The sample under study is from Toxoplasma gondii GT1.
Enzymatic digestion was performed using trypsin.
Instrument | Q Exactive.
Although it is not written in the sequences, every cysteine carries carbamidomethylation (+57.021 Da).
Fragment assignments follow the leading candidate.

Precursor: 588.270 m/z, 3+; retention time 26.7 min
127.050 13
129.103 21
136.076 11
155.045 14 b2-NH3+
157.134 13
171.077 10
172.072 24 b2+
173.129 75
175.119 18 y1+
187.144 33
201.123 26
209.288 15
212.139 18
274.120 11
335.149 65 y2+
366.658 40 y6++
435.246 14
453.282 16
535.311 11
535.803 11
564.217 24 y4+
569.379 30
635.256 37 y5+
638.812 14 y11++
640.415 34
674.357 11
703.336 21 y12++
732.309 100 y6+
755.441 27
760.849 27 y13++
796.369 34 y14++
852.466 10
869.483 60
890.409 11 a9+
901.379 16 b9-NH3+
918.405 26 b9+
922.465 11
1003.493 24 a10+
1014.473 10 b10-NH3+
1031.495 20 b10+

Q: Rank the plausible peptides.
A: GNADEFRGALPANDCR
Reliability: very high, 99%